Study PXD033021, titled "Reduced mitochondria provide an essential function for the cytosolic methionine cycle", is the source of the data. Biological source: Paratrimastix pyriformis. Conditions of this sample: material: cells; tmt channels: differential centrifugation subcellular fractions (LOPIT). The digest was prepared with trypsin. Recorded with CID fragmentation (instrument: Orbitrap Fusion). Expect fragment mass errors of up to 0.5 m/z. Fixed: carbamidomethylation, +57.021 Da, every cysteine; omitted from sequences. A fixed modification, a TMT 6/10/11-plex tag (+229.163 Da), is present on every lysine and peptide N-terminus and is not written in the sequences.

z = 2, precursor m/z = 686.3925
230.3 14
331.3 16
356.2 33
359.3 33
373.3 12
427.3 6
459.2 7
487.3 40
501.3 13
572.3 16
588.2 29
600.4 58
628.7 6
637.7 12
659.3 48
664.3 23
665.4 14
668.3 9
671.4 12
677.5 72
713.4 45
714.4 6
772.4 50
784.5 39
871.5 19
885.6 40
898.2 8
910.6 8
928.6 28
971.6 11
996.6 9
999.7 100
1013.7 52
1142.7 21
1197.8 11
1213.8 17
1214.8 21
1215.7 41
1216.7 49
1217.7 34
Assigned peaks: y3+ = 373.3, y5+ = 501.3, y6+ = 588.2, y7+ = 659.3, y8+ = 772.4, y9+ = 885.6, y10+ = 1013.7, b1+ = 359.3, b2+ = 487.3, b3+ = 600.4, b4+ = 713.4, b5+ = 784.5, b6+ = 871.5, b7+ = 928.6, b8+ = 999.7, b10+ = 1197.8, y4-NH3+ = 427.3, y10-NH3+ = 996.6, b7-H2O+ = 910.6, a1+ = 331.3, a2+ = 459.2, a3+ = 572.3, a8+ = 971.6, p-H2O++ = 677.5, b4+ 13C = 714.4
Sequences that fit:
- EQLLASGAPTR - 0.99
Modifications: only the fixed ones
Monoisotopic mass: 1370.7721 Da
Precursor error: -1.2 ppm
Intensity explained: 71%
Bonds covered: 9 of 10
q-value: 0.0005
Protein: Ecotropic viral integration site 5 protein (PAPYR_11138, A0ABQ8U7C1)
Position in protein: 881-891
Taxon: Paratrimastix pyriformis
Residues the ladder does not order: P9-T10